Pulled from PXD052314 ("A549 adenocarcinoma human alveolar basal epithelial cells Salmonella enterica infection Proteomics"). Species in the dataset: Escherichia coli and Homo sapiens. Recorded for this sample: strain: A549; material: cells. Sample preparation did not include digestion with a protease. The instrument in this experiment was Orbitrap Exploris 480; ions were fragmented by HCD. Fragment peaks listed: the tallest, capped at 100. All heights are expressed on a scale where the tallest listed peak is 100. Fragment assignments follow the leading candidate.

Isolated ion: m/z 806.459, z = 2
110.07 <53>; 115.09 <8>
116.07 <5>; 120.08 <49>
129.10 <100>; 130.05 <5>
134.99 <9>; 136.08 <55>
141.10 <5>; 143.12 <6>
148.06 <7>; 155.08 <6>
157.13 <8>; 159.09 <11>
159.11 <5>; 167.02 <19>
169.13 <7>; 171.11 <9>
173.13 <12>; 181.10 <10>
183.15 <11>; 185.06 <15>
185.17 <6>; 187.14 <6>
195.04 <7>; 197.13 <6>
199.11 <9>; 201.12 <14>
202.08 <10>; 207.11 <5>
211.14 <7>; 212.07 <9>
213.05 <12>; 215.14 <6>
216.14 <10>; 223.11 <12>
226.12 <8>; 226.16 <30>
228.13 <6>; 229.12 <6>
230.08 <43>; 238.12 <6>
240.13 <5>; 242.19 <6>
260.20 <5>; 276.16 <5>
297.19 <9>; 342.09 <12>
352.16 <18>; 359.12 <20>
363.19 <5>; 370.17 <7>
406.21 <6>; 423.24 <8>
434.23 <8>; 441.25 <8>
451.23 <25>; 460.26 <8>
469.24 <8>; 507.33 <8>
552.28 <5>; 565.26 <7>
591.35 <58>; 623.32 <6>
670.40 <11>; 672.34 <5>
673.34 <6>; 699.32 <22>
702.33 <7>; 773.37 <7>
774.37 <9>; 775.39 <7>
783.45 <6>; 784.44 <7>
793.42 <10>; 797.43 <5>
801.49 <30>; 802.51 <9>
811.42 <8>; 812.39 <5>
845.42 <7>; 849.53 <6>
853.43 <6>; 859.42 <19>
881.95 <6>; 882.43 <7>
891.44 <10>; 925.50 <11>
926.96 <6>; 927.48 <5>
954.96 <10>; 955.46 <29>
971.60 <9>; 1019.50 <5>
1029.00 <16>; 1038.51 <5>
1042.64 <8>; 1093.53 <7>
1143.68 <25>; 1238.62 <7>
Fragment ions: 136.08 = immonium Y; 297.19 = internal PKA; 352.16 = b5-18; 370.17 = b5; 441.25 = a6; 451.23 = b6-18; 460.26 = internal PKAY; 469.24 = b6; 507.33 = internal PLPKA; 552.28 = b7-18; 591.35 = y5; 623.32 = b8-18; 670.40 = internal PLPKAY; 793.42 = b10-18; 801.49 = y7; 811.42 = b10; 971.60 = y9; 1042.64 = y10; 1143.68 = y11
Matches:
- GGGPTVTAGLPLPKAYI (confidence 0.90)
Formula: C75H122N18O21; Theoretical neutral mass: 1610.9032 Da; Bond coverage: 6 of 16; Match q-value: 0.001; From protein: C-1-tetrahydrofolate synthase, cytoplasmic (MTHFD1, P11586); Location: 708-724; Organism: Homo sapiens; Measured neutral mass: 1610.903 Da; Order taken from the database: G1-T5, G9-L10, P11-L12, P13-I17
Probably co-isolated: DNEFGYSNRVVDLMAHMASKE [z=3] - 148.06 = y1; 230.08 = b2; 276.16 = y2; 359.12 = b3; 363.19 = y3; 434.23 = y4; 565.26 = y5; 702.33 = y6; 773.37 = y7